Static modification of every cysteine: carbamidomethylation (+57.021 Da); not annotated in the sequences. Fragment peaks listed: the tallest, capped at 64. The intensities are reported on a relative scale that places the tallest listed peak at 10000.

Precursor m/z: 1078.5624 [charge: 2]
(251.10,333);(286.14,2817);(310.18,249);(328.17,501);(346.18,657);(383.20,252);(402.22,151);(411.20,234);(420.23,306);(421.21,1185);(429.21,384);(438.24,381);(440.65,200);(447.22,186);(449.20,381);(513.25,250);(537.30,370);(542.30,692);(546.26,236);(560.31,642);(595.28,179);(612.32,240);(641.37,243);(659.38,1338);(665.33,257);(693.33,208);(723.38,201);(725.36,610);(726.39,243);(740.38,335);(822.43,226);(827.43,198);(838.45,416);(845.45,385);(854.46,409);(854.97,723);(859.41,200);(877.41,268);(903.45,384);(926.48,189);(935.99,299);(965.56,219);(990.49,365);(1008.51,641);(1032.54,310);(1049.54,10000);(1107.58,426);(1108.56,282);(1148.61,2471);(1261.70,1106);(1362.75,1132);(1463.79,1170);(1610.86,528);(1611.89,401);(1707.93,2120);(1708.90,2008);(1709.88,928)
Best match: VADYPFTTLVPNLGMVQYK, confident
PTMs: none
Molecular formula: C101H154N22O28S
Theoretical neutral mass: 2155.1024 Da
Intensity explained: 78%
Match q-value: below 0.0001
Species: Myxococcus xanthus
Measured neutral mass: 2155.110 Da
Peak assignments: {"y9": 1049.54, "b3": 286.14, "y10": 1148.61, "y15": 1707.93, "int. PFTTLV": 659.38, "y3-NH3": 421.21, "y13": 1463.79, "y12": 1362.75, "y11": 1261.70, "y15++ isotope": 854.97, "int. PFT": 346.18, "int. PFTTL": 560.31, "b9": 1008.51, "y6": 725.36, "y14": 1610.86, "int. PFT-H2O": 328.17, "b10": 1107.58, "y7": 838.45, "y15++": 854.46, "y15-H2O++": 845.45, "y3": 438.24, "b4": 449.20, "y4": 537.30, "b9-H2O": 990.49, "y3-H2O": 420.23, "y16++": 935.99, "b8-H2O": 877.41, "int. PNLGM": 513.25, "y2": 310.18, "int. PNLGMV": 612.32, "b5": 546.26, "b6": 693.33}

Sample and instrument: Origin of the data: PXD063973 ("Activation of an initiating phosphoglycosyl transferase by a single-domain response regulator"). The biological source of the sample is Myxococcus xanthus DK 1622. The sample: strain: DK1622 background; material: cells. The peptides come from proteins digested with trypsin. The instrument was Orbitrap Exploris 480, and the fragmentation method was HCD.